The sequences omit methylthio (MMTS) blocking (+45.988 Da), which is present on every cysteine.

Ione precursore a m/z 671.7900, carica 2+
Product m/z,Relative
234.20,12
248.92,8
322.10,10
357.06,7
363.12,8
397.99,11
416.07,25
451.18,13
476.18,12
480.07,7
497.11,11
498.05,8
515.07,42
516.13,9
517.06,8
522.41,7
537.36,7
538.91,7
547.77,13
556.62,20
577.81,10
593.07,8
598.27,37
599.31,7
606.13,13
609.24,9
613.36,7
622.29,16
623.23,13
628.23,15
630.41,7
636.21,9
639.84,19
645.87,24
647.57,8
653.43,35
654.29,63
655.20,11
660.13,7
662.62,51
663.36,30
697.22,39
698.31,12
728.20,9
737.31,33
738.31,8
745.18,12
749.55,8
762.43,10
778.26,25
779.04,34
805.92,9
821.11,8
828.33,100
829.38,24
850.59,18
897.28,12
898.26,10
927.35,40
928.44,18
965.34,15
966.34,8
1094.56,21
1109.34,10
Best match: VCEDLNM(+15.99)LESK
P(correct): 0.99
Modifications: oxidation on M7 | Chemical formula: C53H91N13O21S3 | Precursor mass error: +3.0 ppm | Bonds covered: 8 of 10 | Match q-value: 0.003 | Species: Caenorhabditis elegans | Order not fixed by the main ion series: N6-M7, S10-K11
Fragment matches: {"y2": 234.20, "b2": 248.92, "y3": 363.12, "y4": 476.18, "y9-H2O++": 538.91, "y9++": 547.77, "b5": 606.13, "y10-H2O++": 613.36, "y10++": 622.29, "precursor-H2O++": 662.62, "y6": 737.31, "y6 M+1": 738.31, "y7": 850.59, "y8": 965.34, "y8 M+1": 966.34, "y9": 1094.56, "b9": 1109.34}

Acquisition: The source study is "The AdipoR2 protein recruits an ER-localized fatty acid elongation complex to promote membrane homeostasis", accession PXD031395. Organisms in this study: Caenorhabditis elegans and Homo sapiens. Experimental condition: material: whole worms; genotype: HA::PAQR-2 (endogenous tag); extract: anti-HA immunoprecipitate; method: Orbitrap Fusion, CID ion trap. Peptides were produced with trypsin as the protease. Precursors were fragmented using CID. The fragment scans are low resolution (about ±0.5 m/z).